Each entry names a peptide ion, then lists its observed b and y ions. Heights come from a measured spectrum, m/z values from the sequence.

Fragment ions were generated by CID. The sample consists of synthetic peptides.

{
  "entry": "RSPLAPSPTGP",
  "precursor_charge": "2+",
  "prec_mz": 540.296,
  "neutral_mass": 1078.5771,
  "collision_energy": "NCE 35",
  "masses": [525.314,555.277,709.399,371.193,482.764,964.521,907.500,454.253,454.277,626.314,836.451,173.092,458.225,622.367,244.140,274.140,341.193,403.730,806.452,355.203,739.398,263.161,923.483],
  "heights": [100,91,57,51,28,25,24,22,22,16,7,7,5,4,4,1,1,1,1,1,1,1,1],
  "label": ["b5","y6","b7","y4","b10^2+","b10","b9","b9^2+","b4","y7","y9","y2","y5","b6","b2","y3","b3","b8^2+","b8","b7^2+","y8","b5^2+","y10"]
}

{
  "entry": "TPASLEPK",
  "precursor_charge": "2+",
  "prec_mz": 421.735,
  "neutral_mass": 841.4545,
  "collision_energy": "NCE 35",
  "masses": [371.211,644.361,244.166,599.304,573.324,199.108,486.292,270.145,741.414,373.208,357.177,322.684,470.261,147.113,696.356,243.650,287.166],
  "heights": [100,56,43,32,21,16,8,8,7,4,3,3,2,1,1,1,1],
  "label": ["y7^2+","y6","y2","b6","y5","b2","y4","b3","y7","y3","b4","y6^2+","b5","y1","b7","y4^2+","y5^2+"]
}

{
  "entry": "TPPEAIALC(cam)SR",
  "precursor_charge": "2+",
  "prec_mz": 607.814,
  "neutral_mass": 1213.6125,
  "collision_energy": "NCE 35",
  "masses": [508.763,1016.519,557.290,719.387,790.424,535.266,422.182,496.240,199.108,680.361,919.467,793.445,425.203,262.151,953.476,296.160,1040.508,460.237,175.119,1113.572,360.197],
  "heights": [100,90,79,22,21,19,16,10,9,9,9,8,4,3,2,2,1,1,1,1,1],
  "label": ["y9^2+","y9","y10^2+","y6","y7","y4","y3","b5","b2","b7","y8","b8","b4","y2","b9","b3","b10","y8^2+","y1","y10","y6^2+"]
}

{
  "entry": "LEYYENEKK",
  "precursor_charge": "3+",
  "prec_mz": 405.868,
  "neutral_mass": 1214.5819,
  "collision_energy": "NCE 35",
  "masses": [243.134,551.756,275.208,647.336,518.293,259.650,810.399,147.113,138.108,569.261,941.389,698.303,324.172,812.346,535.245,405.703,406.197,973.463,404.250],
  "heights": [100,94,20,20,12,10,7,4,4,4,3,3,3,1,1,1,1,1,1],
  "label": ["b2","y8^2+","y2","y5","y4","y4^2+","y6","y1","y2^2+","b4","b7","b5","y5^2+","b6","b8^2+","y6^2+","b3","y7","y3"]
}

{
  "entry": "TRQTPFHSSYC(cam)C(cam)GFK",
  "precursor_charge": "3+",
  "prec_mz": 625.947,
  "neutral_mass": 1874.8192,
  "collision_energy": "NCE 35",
  "masses": [731.383,1008.391,434.725,921.359,573.229,478.241,865.364,791.830,834.327,671.264,487.262,521.757,695.289,868.442,603.289,683.304,511.233,1145.450,745.813,504.699,763.319,351.203,809.842,294.181,258.156,366.195,584.315,292.661,244.135,417.667,955.474,386.215,1205.570,256.120,1042.506,1292.519,1389.571,1365.600,336.136],
  "heights": [100,98,64,54,47,38,36,31,26,16,14,14,9,9,9,7,6,5,5,4,4,4,4,3,3,2,2,2,2,2,1,1,1,1,1,1,1,1,1],
  "label": ["b6","y8","b7^2+","y7","y9^2+","b8^2+","b14^2+","b13^2+","y6","y5","b4","b9^2+","y11^2+","b7","b10^2+","b11^2+","y4","y9","y12^2+","y8^2+","b12^2+","y3","y13^2+","y2","b2","b6^2+","b5","b5^2+","b4^2+","y6^2+","b8","b3","b10","y4^2+","b9","y10","y11","b11","y5^2+"]
}

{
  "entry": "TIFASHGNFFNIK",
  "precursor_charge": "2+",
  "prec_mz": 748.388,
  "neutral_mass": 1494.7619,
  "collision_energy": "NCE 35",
  "masses": [641.322,839.441,976.500,1063.532,1281.637,1134.569,1236.580,1349.664,567.788,975.468,488.754,1122.537,532.270,657.336,521.308,782.420,668.377,362.207,828.400,374.240,675.336,714.357,697.864,260.197,618.793,433.245,520.277,215.139,488.238,561.772,329.171,420.224],
  "heights": [100,48,37,35,17,16,15,15,13,11,10,10,8,8,7,7,6,6,5,5,5,4,4,3,2,2,2,1,1,1,1,1],
  "label": ["y11^2+","y7","y8","y9","y11","y10","b11","b12","y10^2+","b9","y8^2+","b10","y9^2+","b6","y4","y6","y5","b3","b8","y3","b12^2+","b7","y12^2+","y2","b11^2+","b4","b5","b2","b9^2+","b10^2+","b6^2+","y7^2+"]
}

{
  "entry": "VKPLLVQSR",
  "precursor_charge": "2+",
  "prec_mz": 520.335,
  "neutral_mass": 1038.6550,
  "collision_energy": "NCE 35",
  "masses": [812.499,406.753,228.171,602.362,489.278,470.801,715.446,390.210,551.392,650.460,778.519,262.151,175.119,865.551,438.307,276.199,325.223,245.143,389.763,433.279,358.227,940.594],
  "heights": [100,35,17,6,5,4,2,2,2,1,1,1,1,1,1,1,1,1,1,1,1,1],
  "label": ["y7","y7^2+","b2","y5","y4","y8^2+","y6","y3","b5","b6","b7","y2","y1","b8","b4","b5^2+","b3","y4^2+","b7^2+","b8^2+","y6^2+","y8"]
}

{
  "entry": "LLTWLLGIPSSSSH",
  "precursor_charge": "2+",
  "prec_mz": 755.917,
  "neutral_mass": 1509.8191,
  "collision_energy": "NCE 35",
  "masses": [601.258,771.363,910.576,884.447,797.492,740.471,714.342,627.386,997.531,642.833,514.302,1183.611,1284.658,592.309,504.205,417.173,328.223,699.375,1007.629,330.141,243.109,1094.661,1355.757,1268.725,1181.693,227.175,499.269,386.185,1397.742],
  "heights": [100,54,39,28,16,16,16,12,10,4,4,2,2,1,1,1,1,1,1,1,1,1,1,1,1,1,1,1,1],
  "label": ["y6","y8","b8","y9","b7","b6","y7","b5","y10","y12^2+","b4","y11","y12","y11^2+","y5","y4","b3","y13^2+","b9","y3","y2","b10","b13","b12","b11","b2","y10^2+","y8^2+","y13"]
}

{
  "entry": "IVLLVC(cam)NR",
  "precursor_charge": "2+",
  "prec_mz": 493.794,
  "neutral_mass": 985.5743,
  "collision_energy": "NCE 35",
  "masses": [774.429,548.261,449.193,387.718,213.160,661.345,439.328,326.244,538.396,698.427,289.162,437.252,175.119,812.470,873.497,331.176,274.634],
  "heights": [100,54,40,38,36,36,31,28,22,4,4,3,2,2,2,1,1],
  "label": ["y6","y4","y3","y6^2+","b2","y5","b4","b3","b5","b6","y2","y7^2+","y1","b7","y7","y5^2+","y4^2+"]
}

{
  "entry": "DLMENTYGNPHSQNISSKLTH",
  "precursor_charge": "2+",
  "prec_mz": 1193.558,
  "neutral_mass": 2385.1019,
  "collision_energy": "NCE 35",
  "masses": [1348.697,1116.024,1136.045,1519.761,1114.585,1065.500,1714.749,1272.531,949.461,672.367,1079.503,899.495,1682.824,1251.644,892.440,1038.420,1462.740,1487.622,1359.563,1783.872,1601.665,1013.982,704.292,1801.781,867.355,1027.553,785.452,1008.958,585.336,498.303,841.916,1888.813,370.208,674.852,603.244,924.377,489.201,744.315,901.394,760.384,1897.915,626.326,680.285,360.159,801.336],
  "heights": [100,68,63,38,37,33,31,28,23,18,17,16,12,12,11,11,11,11,11,10,10,9,8,7,7,6,6,5,5,4,4,4,4,3,3,3,3,3,3,2,2,1,1,1,1],
  "label": ["y12","b20^2+","y20^2+","y14","y10","b19^2+","b15","b11","y17^2+","y6","y19^2+","y8","y15","y11","y16^2+","b9","y13","b13","b12","y16","b14","y18^2+","b6","b16","b7","y9","y7","b18^2+","y5","y4","y15^2+","b17","y3","y12^2+","b5","b8","b4","b13^2+","b16^2+","y14^2+","y17","y11^2+","b12^2+","b3","b14^2+"]
}